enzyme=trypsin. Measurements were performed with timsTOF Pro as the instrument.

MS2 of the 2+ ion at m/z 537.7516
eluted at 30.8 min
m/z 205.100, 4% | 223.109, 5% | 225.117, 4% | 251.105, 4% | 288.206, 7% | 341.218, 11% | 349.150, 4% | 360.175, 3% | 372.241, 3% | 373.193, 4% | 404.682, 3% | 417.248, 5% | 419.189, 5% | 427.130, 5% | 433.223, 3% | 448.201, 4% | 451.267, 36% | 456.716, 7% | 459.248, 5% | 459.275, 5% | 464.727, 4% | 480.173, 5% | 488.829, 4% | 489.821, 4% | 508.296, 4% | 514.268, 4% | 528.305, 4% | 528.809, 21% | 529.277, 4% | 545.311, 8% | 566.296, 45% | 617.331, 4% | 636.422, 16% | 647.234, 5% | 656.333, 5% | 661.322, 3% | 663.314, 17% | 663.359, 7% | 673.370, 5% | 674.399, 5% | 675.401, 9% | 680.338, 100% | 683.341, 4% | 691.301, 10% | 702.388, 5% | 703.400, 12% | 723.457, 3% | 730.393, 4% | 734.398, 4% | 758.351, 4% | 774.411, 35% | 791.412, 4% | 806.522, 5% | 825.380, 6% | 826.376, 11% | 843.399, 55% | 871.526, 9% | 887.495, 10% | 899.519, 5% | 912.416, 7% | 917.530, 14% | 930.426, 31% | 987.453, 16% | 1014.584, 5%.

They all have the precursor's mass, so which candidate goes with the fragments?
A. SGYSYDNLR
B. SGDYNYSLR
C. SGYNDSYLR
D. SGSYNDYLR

D

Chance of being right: 99%
Ion assignments: 223.109 internal SY-CO, 251.105 internal SY, 288.206 y2, 451.267 y3, 456.716 y7-H2O(2+), 480.173 internal SYND, 566.296 y4, 663.314 y5-NH3, 680.338 y5, 825.380 y6-H2O, 826.376 y6-NH3, 843.399 y6, 912.416 y7-H2O, 930.426 y7, 987.453 y8